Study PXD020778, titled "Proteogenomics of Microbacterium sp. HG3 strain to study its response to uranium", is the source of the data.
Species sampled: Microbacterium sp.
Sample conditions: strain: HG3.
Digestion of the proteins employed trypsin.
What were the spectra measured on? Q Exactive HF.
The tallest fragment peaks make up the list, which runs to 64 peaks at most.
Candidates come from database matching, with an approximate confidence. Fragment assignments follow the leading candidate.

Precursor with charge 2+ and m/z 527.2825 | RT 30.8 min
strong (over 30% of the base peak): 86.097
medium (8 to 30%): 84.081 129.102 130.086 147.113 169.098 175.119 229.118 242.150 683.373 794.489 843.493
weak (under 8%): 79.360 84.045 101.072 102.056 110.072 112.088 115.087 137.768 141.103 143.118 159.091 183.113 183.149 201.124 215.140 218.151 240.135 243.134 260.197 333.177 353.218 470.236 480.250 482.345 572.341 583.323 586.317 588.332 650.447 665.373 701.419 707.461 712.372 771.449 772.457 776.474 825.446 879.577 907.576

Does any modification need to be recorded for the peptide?
The answer is no.

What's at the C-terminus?
K, that is, lysine.

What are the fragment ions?
147.113 -> y1, 218.151 -> y2, 333.177 -> y3, 470.236 -> y4, 583.323 -> y5, 712.372 -> y6, 825.446 -> y7, 229.118 -> b2, 129.102 -> y1-H2O, 130.086 -> y1-NH3, 201.124 -> a2, 215.140 -> internal-LE-CO, 243.134 -> internal-LE, 84.045 -> immonium E-H2O, 84.081 -> immonium K-NH3, 86.097 -> immonium L/I, 102.056 -> immonium E, 110.072 -> immonium H

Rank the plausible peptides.
LDLELHDAK
Estimated probability: 0.99